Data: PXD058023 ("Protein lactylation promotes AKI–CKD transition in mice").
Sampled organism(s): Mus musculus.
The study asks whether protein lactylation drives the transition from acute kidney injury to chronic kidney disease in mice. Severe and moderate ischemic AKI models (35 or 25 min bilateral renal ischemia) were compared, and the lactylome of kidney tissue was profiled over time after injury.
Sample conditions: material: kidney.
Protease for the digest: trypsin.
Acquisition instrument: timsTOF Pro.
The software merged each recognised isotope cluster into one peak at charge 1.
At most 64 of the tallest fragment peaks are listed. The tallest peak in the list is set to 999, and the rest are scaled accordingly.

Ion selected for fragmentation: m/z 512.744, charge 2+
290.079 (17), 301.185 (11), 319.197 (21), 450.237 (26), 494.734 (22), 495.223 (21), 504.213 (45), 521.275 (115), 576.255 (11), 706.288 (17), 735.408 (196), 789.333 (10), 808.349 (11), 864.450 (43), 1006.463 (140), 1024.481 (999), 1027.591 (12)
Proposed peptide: C(+57.02)EK(+86.04)AMTAK (prob. 90%)
Modified residues: carbamidomethylation on C1 and hydroxyisobutyrylation on K3
Elemental formula: C41H73N11O15S2
Bond coverage: 5 of 7
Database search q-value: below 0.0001
Stretches of unproven order: T6-K8
Fragment matches: 290.079 (b2); 301.185 (y3-H2O); 319.197 (y3); 450.237 (y4); 504.213 (b3); 521.275 (y5); 706.288 (b5); 735.408 (y6); 789.333 (b6-H2O); 864.450 (y7); 1024.481 (precursor)